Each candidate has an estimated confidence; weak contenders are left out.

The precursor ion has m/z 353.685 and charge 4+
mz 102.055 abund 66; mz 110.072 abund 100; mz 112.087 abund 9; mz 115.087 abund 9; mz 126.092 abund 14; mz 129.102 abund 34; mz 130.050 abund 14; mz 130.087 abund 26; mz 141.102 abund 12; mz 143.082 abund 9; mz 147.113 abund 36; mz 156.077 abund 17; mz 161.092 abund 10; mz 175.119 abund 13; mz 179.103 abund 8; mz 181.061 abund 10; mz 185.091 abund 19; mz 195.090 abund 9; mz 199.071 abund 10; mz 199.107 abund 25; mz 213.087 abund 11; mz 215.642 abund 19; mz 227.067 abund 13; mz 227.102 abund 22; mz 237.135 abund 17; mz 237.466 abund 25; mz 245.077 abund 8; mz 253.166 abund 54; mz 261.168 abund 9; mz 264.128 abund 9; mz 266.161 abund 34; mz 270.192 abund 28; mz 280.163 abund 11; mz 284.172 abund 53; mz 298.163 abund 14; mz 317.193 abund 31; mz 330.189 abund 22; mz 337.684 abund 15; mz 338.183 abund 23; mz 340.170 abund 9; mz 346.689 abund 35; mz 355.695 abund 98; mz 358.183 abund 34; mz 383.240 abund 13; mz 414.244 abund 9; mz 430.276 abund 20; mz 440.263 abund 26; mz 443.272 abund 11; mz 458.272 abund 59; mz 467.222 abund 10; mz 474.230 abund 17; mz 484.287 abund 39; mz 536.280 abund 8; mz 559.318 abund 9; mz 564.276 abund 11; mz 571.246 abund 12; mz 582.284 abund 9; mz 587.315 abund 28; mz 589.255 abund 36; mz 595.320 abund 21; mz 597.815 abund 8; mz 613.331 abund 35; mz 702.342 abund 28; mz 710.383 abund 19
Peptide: IRSTEDPETVHK [0.99]
Monoisotopic mass: 1410.7103 Da | Organism: Mus musculus
Peak annotations: 110.072 [immonium H], 355.695 [y6^2], 102.055 [immonium E], 458.272 [b4], 253.166 [b2-NH3], 284.172 [y2], 484.287 [y4], 147.113 [y1], 346.689 [y6-H2O^2], 613.331 [y5], 129.102 [y1-H2O], 266.161 [y2-H2O], 587.315 [b5], 270.192 [b2], 702.342 [b6], 130.087 [y1-NH3], 440.263 [b4-H2O], 199.107 [int(PE-CO)], 237.466 [y6^3], 338.183 [int(TVH)], 227.102 [int(PE)], 595.320 [y5-H2O], 430.276 [a4], 710.383 [y6], 185.091 [int(DP-CO)], 474.230 [int(RSTE)], 237.135 [int(VH)], 298.163 [y5-H2O^2], 227.067 [int(ED-H2O)], 383.240 [y3], 213.087 [int(DP)], 564.276 [int(PETVH)], 467.222 [int(ETVH)], 112.087 [immonium R-NH3], 559.318 [a5], 245.077 [int(ED)]

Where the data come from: Organisms in this study: Homo sapiens and Mus musculus. Experimental condition: strain: 4T1 (breast cancer cell line); material: exosomes from cell culture supernatant; extract: sequential ultracentrifugation, tryptic digest. For digestion, trypsin was used. These are HCD spectra.